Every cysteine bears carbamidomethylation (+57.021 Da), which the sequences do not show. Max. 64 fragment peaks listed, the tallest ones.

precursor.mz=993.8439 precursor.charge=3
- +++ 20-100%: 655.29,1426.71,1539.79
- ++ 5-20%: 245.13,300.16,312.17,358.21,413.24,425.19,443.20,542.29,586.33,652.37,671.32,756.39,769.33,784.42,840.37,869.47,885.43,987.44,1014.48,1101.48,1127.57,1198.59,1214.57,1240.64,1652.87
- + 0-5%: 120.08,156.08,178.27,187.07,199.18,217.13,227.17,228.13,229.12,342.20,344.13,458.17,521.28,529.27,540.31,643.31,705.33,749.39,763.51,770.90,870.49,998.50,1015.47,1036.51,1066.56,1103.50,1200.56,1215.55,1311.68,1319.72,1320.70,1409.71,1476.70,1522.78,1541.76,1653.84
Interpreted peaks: 156.08 [y1+], 312.17 [y3+], 443.20 [y4+], 655.29 [y6+], 769.33 [y7+], 840.37 [y8+], 987.44 [y9+], 1101.48 [y10+], 1214.57 [y11+], 187.07 [b2+], 300.16 [b3+], 413.24 [b4+], 542.29 [b5+], 671.32 [b6+], 784.42 [b7+], 1198.59 [b11+], 1311.68 [b12+], 1426.71 [b13+], 1539.79 [b14+], 1652.87 [b15+], 705.33 [b13-NH3++], 1522.78 [b14-NH3+], 199.18 [internal-LL-CO], 227.17 [internal-LL], 228.13 [internal-LN], 229.12 [internal-DL], 342.20 [internal-LDL], 344.13 [internal-PDM], 458.17 [internal-NPDM], 120.08 [imm. F]
First choice: DALLEELNKGDLDLIILNFANPDMVGH
Conf.: high
Modified residues: none
Monoisotopic mass: 2978.5059 Da
Explained intensity: 64%
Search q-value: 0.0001
Protein: 2,3-bisphosphoglycerate-independent phosphoglycerate mutase (gpmI, P64269)
Protein's organism: Staphylococcus aureus

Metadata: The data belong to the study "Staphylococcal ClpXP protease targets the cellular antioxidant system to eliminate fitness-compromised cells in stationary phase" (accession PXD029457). Source organism: Staphylococcus aureus. The proteins were cleaved with trypsin. Instrument: Orbitrap Fusion Lumos.